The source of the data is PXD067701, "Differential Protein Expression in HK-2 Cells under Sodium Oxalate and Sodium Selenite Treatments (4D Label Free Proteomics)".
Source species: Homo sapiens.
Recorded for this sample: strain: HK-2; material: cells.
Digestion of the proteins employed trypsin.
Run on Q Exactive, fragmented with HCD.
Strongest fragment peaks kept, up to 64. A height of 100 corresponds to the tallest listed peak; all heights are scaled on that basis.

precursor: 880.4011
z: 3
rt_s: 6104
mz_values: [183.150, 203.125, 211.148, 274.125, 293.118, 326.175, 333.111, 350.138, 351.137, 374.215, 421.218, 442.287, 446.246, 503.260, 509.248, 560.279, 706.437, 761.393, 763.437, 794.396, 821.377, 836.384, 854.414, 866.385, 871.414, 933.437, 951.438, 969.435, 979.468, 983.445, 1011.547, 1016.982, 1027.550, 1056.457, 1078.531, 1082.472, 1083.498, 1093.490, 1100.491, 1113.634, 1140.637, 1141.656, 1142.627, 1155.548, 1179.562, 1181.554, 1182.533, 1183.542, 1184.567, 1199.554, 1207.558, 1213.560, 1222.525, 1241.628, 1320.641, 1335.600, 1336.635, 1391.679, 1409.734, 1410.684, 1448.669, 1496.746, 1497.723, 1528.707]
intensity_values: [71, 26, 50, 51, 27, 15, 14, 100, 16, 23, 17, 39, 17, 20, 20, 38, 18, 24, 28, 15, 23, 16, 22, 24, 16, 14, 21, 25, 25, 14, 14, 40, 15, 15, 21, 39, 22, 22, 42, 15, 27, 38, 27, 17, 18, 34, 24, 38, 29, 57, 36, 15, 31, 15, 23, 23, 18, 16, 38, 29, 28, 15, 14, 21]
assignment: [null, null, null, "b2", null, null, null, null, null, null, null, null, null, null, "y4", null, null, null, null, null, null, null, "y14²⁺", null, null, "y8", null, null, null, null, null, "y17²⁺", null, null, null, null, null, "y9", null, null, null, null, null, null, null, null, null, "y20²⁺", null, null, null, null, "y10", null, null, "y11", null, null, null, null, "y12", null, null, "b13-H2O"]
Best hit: IC(cam)MDSPIDC(cam)VLLEC(cam)GHMVTC(cam)TK
Posterior probability: 90%
Modifications: carbamidomethylation on C2, carbamidomethylation on C9, carbamidomethylation on C14 and carbamidomethylation on C20; Formula: C107H179N29O36S6; Matched intensity: 18%; Cleavages seen: 9 of 21; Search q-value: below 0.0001; Protein's organism: Homo sapiens; Residues whose order the peaks leave open: I1-C2, M3-S5, P6-D8, C9-V10, G15-V18, T19-K22